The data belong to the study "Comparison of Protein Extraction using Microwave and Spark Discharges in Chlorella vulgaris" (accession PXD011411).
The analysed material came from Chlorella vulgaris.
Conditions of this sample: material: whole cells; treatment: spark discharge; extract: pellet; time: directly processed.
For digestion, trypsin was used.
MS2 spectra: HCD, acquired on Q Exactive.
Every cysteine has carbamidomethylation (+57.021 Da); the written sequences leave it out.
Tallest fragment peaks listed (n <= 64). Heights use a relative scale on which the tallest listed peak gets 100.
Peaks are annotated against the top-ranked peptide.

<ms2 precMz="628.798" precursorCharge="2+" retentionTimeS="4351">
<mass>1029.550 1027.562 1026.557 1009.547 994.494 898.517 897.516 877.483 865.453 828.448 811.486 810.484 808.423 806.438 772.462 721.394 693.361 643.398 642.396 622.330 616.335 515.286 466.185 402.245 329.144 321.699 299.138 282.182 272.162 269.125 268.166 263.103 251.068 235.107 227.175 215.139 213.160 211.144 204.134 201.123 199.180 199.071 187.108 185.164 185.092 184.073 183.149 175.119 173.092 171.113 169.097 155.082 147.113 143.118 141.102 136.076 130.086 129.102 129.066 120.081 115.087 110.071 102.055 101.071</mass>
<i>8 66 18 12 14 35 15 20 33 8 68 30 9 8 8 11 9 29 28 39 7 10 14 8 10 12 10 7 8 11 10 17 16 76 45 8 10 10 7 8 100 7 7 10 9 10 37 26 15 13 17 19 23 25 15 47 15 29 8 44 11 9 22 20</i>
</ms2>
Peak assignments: 175.119 is y1 +R, 402.245 is y3 +IN, 622.330 is y5 +GY, 721.394 is y6 +V, 808.423 is y7 +S, 865.453 is y8 +G, 994.494 is y9 +E, 263.103 is b2 +DF, 235.107 is a2, 102.055 is Imm-E, 120.081 is Imm-F, 136.076 is Imm-Y
Putative peptide: DFEGSVGYINR [secure, 99%]
Elemental formula: C55H81N15O19
Matched intensity: 26%
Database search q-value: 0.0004
Protein: cytochrome-b5 reductase (D9Q98_000556, A0A9D4Z1R7)
Residues whose order the peaks leave open: D1-F2, G7-Y8, I9-N10